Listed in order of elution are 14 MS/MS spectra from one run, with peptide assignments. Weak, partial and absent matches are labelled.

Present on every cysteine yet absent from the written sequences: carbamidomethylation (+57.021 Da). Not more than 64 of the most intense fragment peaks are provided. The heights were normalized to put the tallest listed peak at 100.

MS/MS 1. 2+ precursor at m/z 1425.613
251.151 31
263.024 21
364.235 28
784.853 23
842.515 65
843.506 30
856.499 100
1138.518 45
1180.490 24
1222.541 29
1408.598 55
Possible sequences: {"LHLAGPCCPSEMDTTETSGPGNHPER": 0.60, "other": 0.40}
Interpreted peaks: 251.151 b2; 364.235 b3; 1222.541 b11

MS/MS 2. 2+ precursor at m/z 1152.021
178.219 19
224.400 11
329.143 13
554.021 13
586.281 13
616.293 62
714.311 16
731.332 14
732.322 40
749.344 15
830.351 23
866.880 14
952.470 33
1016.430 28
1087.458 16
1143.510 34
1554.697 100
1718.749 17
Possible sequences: {"QEAEKYPGAELAWCQEEHK": 0.90}
Interpreted peaks: 329.143 b3; 586.281 b5; 731.332 b6-H2O; 732.322 b6-NH3; 749.344 b6; 830.351 y6; 1016.430 y7; 1087.458 y8; 1143.510 parent-NH3++; 1554.697 y13

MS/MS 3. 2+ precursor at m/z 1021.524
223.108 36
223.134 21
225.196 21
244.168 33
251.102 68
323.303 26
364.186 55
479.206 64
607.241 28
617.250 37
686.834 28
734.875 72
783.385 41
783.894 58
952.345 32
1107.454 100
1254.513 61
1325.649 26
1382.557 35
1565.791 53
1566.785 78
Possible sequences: {"SYLLPPPQTDDKINSEPK": 0.90}
Interpreted peaks: 223.108 a2; 244.168 y2; 251.102 b2; 364.186 b3; 734.875 b13++; 783.385 y14++; 1565.791 y14; 1566.785 y14 isotope

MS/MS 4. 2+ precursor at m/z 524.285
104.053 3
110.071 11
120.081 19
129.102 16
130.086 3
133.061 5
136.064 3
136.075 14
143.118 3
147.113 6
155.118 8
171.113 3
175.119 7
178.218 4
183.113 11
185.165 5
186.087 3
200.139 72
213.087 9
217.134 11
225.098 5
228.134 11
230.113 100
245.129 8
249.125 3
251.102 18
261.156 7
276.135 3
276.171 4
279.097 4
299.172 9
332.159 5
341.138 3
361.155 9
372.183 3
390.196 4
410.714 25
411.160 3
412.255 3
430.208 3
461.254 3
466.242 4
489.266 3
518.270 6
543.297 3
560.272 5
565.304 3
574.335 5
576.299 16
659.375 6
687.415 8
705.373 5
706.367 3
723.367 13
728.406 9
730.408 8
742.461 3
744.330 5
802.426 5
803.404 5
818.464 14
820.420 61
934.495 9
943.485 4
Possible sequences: {"TQMWQLLK": 0.85, "other": 0.15}
Interpreted peaks: 104.053 Imm-M; 129.102 y1-H2O; 130.086 y1-NH3; 147.113 y1; 213.087 b2-NH3; 230.113 b2; 361.155 b3; 687.415 y5; 818.464 y6

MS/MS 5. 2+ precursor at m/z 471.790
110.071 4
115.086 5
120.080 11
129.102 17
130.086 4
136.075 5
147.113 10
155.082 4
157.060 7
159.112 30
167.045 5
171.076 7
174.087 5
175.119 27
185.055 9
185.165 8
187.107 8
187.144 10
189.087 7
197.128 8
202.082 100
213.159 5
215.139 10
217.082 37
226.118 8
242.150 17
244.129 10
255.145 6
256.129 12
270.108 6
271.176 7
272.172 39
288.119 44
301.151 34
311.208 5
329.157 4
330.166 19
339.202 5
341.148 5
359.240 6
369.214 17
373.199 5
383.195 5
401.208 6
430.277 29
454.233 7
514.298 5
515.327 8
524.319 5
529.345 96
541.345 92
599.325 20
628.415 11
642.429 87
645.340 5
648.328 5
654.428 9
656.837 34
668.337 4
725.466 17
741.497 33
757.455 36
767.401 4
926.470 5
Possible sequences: {"SNVIVALAR": 0.99}
Interpreted peaks: 174.087 a2; 175.119 y1; 185.055 b2-NH3; 202.082 b2; 301.151 b3; 359.240 y3; 430.277 y4; 529.345 y5; 642.429 y6; 741.497 y7

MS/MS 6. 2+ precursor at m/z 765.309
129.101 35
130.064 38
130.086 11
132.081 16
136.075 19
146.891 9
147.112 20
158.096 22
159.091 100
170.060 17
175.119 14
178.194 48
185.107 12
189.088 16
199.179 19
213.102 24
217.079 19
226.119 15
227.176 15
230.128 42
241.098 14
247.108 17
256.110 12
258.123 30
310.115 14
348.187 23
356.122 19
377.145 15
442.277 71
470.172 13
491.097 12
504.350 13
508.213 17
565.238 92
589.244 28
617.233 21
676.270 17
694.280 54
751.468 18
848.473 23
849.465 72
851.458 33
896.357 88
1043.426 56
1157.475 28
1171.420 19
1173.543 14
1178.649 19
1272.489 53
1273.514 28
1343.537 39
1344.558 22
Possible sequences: {"WADNFMAEGCGGSK": 0.99}
Interpreted peaks: 129.101 y1-H2O; 130.086 y1-NH3; 147.112 y1; 159.091 Imm-W; 230.128 a2; 258.123 b2; 348.187 y4; 377.145 internal-DNF; 508.213 y5; 565.238 y6; 617.233 b5-NH3; 676.270 y7-H2O; 694.280 y7; 896.357 y9; 1043.426 y10; 1157.475 y11; 1272.489 y12; 1343.537 y13

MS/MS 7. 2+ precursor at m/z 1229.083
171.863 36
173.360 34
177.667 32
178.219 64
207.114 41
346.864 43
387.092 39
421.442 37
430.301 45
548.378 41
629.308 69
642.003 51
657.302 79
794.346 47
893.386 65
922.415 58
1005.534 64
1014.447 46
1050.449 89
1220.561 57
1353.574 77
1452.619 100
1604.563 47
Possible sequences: {"YQDHLHQCAEAVAFDQNALVK": 0.90}
Interpreted peaks: 430.301 y4; 657.302 b5; 794.346 b6; 893.386 b15++; 922.415 b7; 1005.534 y9; 1014.447 b17++; 1220.561 parent-NH3++; 1353.574 b11; 1452.619 b12

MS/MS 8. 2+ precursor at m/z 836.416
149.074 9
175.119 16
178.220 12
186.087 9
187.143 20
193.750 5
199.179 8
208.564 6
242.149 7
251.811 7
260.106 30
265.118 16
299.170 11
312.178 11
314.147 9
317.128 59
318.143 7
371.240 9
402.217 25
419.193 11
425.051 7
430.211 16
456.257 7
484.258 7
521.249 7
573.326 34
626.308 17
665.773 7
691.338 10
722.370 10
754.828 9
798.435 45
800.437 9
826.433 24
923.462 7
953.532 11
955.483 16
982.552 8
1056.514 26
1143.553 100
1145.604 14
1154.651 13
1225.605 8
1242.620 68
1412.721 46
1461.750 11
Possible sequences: {"MQGLVSTESLWQHR": 0.99}
Interpreted peaks: 175.119 y1; 186.087 internal-QG; 260.106 b2; 299.170 internal-QGL; 312.178 y2; 317.128 b3; 402.217 a4; 430.211 b4; 722.370 y5-NH3; 826.433 y6; 1056.514 y8; 1143.553 y9; 1225.605 y10-NH3; 1242.620 y10; 1412.721 y12

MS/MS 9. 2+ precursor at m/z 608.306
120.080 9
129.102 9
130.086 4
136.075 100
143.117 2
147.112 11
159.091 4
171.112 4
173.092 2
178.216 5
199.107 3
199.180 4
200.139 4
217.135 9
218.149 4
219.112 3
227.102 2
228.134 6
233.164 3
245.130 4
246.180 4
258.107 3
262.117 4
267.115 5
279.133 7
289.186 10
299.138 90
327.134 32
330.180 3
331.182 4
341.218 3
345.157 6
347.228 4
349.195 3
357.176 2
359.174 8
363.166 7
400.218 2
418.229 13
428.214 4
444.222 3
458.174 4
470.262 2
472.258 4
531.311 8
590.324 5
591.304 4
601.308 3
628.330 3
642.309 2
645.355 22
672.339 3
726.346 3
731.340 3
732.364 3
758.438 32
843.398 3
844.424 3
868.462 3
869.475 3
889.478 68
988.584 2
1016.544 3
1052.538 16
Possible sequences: {"YYMLNIEAAK": 0.99}
Interpreted peaks: 129.102 y1-H2O; 130.086 y1-NH3; 136.075 Imm-Y; 147.112 y1; 200.139 y2-H2O; 217.135 internal-ML-CO; 218.149 y2; 228.134 internal-LN; 245.130 internal-ML; 289.186 y3; 299.138 a2; 327.134 b2; 341.218 internal-LNI; 357.176 internal-NIE; 359.174 internal-MLN; 400.218 y4-H2O; 418.229 y4; 428.214 internal-NIEA; 458.174 b3; 470.262 internal-LNIE; 472.258 internal-MLNI; 531.311 y5; 628.330 y6-NH3; 645.355 y6; 758.438 y7; 889.478 y8; 1052.538 y9

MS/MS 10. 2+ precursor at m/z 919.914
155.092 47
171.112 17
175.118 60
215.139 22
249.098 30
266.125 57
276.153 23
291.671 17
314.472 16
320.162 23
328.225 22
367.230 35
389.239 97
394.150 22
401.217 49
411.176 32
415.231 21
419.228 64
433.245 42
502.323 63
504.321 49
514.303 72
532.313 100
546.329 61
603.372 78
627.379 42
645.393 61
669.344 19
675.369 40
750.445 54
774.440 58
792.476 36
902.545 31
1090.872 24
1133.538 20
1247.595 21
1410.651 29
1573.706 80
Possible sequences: {"HQYYNQEWTLWDR": 0.90}
Interpreted peaks: 175.118 y1; 249.098 b2-NH3; 266.125 b2; 401.217 internal-WTL; 411.176 b3-H2O; 1133.538 y8; 1247.595 y9; 1410.651 y10; 1573.706 y11

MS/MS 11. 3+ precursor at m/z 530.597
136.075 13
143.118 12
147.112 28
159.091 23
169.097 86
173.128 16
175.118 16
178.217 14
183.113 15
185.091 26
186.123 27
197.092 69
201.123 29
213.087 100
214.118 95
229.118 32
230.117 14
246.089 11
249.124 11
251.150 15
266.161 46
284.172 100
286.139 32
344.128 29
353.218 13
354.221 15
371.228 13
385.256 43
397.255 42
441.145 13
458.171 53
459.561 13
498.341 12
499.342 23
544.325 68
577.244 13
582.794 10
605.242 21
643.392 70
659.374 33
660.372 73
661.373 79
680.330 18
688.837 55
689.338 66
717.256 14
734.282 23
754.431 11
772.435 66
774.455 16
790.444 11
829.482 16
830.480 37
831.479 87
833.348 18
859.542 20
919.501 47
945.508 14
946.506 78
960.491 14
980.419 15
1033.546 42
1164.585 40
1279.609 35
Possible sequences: {"VNPDMNFEVFIHK": 0.99}
Interpreted peaks: 147.112 y1; 186.123 a2; 197.092 b2-NH3; 214.118 b2; 266.161 y2-H2O; 284.172 y2; 344.128 internal-PDM; 397.255 y3; 458.171 internal-NPDM; 459.561 y11+++; 544.325 y4; 582.794 y9++; 605.242 internal-PDMNF; 643.392 y5; 680.330 y11-NH3++; 688.837 y11++; 689.338 y11++ isotope; 734.282 internal-PDMNFE; 754.431 y6-H2O; 772.435 y6; 919.501 y7; 1033.546 y8; 1164.585 y9; 1279.609 y10

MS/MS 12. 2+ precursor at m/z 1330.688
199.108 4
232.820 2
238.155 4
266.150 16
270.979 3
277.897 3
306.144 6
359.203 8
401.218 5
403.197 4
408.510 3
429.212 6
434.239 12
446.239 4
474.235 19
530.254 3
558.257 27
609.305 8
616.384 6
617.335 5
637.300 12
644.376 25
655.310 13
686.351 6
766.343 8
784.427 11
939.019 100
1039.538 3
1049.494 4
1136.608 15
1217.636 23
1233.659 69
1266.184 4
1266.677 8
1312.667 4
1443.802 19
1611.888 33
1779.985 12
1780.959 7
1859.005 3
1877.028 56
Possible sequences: {"EPPPAYEPPAPAPLPPPSAPSLQPSR": 0.90}
Interpreted peaks: 199.108 a2; 266.150 internal-PPA; 306.144 b3-H2O; 359.203 y3; 403.197 b4-H2O; 429.212 internal-PPAY; 434.239 internal-PPAPA; 474.235 b5-H2O; 558.257 internal-PPAYE; 637.300 b6-H2O; 655.310 b6; 766.343 b7-H2O; 784.427 y7; 939.019 y19++; 1049.494 b10; 1136.608 y11; 1217.636 y24++; 1233.659 y12; 1266.184 y25++; 1266.677 y25++ isotope; 1443.802 y14; 1611.888 y16; 1779.985 y18; 1859.005 y19-H2O; 1877.028 y19

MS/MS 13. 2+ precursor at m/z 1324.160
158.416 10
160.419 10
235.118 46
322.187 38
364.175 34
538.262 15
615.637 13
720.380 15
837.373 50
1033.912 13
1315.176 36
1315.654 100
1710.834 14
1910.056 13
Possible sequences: {"HPFASVVAQEVFQSGIIPSDTDFR": 0.60, "other": 0.40}
Interpreted peaks: 235.118 b2; 322.187 y2; 364.175 b3-H2O; 538.262 y4; 720.380 b7-H2O; 837.373 y7; 1315.654 parent-NH3++; 1710.834 y15

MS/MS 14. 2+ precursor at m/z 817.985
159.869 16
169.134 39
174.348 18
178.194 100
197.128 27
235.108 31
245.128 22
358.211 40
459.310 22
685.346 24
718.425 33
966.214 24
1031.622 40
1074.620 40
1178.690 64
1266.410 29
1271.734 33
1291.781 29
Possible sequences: {"VPFLFTIVPFSVLR": 0.90}
Interpreted peaks: 169.134 a2; 197.128 b2; 358.211 internal-PFL; 718.425 y6; 1031.622 y9; 1178.690 y10; 1291.781 y11

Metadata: The sample is from Homo sapiens. Experimental condition: material: retinal pigment epithelium, organelle-enriched fraction; clinical group: early AMD (Minnesota Grading System stage 2). Digestion enzyme: trypsin. Tandem mass spectra were obtained on Orbitrap Fusion Lumos.